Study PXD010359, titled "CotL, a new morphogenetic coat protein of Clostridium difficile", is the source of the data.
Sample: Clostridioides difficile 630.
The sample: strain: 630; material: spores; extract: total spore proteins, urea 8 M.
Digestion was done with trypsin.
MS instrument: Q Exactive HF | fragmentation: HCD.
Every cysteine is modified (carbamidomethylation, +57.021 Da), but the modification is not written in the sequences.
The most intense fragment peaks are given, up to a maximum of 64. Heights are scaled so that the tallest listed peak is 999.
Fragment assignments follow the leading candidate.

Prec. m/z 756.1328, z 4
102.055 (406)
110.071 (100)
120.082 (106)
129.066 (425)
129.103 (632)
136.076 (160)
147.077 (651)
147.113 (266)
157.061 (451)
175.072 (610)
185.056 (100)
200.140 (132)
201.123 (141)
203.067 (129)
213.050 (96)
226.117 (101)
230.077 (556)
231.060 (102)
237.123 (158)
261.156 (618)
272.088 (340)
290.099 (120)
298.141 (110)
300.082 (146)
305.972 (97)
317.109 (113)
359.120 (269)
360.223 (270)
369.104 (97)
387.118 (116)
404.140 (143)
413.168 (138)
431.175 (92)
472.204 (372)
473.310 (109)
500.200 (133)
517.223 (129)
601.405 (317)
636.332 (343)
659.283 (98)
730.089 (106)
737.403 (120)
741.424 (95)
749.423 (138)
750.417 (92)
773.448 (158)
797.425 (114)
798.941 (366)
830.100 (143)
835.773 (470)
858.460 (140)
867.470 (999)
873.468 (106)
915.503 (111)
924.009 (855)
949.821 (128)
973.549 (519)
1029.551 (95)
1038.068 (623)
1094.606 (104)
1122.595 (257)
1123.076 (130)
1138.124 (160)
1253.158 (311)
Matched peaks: 147.11 [y1], 261.16 [y2], 360.22 [y3], 473.31 [y4], 601.41 [y5], 773.45 [y7], 741.42 [y13 2+], 798.94 [y14 2+], 867.47 [y15 2+], 924.01 [y16 2+], 973.55 [y17 2+], 1038.07 [y18 2+], 1094.61 [y19 2+], 1138.12 [y20 2+], 797.43 [y21 3+], 1253.16 [y22 2+], 835.77 [y22 3+], 873.47 [y23 3+], 949.82 [y25 3+], 175.07 [b2], 290.10 [b3], 404.14 [b4], 517.22 [b5], 129.10 [y1-H2O], 858.46 [y15-H2O 2+], 915.50 [y16-NH3 2+], 1029.55 [y18-NH3 2+], 157.06 [b2-H2O], 272.09 [b3-H2O], 387.12 [b4-NH3], 500.20 [b5-NH3], 147.08 [a2], 185.06 [SD-H2O internal], 201.12 [SI internal], 203.07 [SD internal], 230.08 [DN internal], 231.06 [DD internal], 317.11 [SDN internal], 431.18 [LDDS internal], 102.06 [immonium E], 110.07 [immonium H]
Suggested sequence: SSDNLDDSIEVIHDRPVQIDGDKLVNK
Match confidence: firm, 99%
Molecular formula: C127H209N37O48 | Monoisotopic mass: 3020.5051 Da | Precursor mass error: -1.0 ppm | Protein: Thioredoxin-disulfide reductase (trxB, Q186P9) | Taxon: Clostridioides difficile | Measured neutral mass: 3020.502 Da | Order not shown by the fragments: R15-D20, G21-D22